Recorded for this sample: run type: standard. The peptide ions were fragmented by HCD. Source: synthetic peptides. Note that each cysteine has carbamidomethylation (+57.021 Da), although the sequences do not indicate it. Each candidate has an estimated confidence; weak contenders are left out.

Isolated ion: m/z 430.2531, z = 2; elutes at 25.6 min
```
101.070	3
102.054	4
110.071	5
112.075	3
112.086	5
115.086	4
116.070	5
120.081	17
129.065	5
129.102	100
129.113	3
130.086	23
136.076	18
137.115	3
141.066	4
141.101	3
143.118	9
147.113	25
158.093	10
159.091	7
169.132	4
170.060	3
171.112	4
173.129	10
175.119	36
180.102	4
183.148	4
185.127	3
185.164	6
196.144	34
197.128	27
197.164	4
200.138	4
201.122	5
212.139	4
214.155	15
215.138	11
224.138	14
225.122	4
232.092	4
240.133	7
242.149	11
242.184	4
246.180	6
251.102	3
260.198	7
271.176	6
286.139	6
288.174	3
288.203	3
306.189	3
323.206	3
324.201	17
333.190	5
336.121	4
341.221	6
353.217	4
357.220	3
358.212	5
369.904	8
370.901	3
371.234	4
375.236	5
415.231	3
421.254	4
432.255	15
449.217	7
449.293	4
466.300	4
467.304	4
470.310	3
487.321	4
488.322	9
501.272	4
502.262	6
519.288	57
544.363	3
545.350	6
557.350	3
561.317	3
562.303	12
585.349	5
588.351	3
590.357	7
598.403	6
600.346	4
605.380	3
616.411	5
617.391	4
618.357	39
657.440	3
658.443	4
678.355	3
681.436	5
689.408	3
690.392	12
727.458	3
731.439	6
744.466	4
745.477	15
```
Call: QLVSGSLR [99%]
Molecular formula: C36H66N12O12 | Precursor mass error: -0.8 ppm | Neutral mass: 858.492 Da | Order not shown by the fragments: none
Assignments: a1 (101.070), R-17 immonium (112.086), R immonium (129.113), y1-17 (158.093), y1 (175.119), a2 (214.155), b2-18 (224.138), b2-17 (225.122), internal-SGS (232.092), b2 (242.149), y2-17 (271.176), y2 (288.203), b3-18 (323.206), b3 (341.221), y3-18 (357.220), y3-17 (358.212), y3 (375.236), y4-17 (415.231), prec-18^2+ (421.254), y4 (432.255), y5-18 (501.272), y5-17 (502.262), y5 (519.288), y6-18 (600.346), y6 (618.357), y7 (731.439)